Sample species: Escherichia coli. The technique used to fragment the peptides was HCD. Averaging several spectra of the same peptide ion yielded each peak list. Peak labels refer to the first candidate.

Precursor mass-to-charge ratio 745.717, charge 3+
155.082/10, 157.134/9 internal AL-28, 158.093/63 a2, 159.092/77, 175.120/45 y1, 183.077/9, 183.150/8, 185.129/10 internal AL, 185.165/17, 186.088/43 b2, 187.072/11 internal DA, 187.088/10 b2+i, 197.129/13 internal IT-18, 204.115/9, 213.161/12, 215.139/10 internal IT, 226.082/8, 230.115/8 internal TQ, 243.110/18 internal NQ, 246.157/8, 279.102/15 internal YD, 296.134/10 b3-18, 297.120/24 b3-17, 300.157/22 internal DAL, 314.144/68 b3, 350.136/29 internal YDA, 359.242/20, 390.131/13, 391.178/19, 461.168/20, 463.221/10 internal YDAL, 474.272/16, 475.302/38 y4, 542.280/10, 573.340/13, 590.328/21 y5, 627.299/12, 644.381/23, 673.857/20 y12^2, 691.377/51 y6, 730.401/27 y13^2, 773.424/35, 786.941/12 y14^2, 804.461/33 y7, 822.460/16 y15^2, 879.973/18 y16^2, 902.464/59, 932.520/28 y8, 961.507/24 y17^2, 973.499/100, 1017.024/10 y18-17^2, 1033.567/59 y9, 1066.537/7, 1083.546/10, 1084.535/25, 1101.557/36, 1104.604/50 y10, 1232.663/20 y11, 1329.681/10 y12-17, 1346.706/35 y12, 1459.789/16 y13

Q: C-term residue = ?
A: Arginine, R.

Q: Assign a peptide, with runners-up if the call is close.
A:
1. NAQYDALLNQATQITDATKR (0.99)

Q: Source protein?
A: Probable deoxycholate-binding periplasmic protein YgiS (ygiS, Q46863), residues 461 to 480.

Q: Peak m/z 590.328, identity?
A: That's y5 at m/z 590.328, in other words the last 5 residues (DATKR), charge 1+.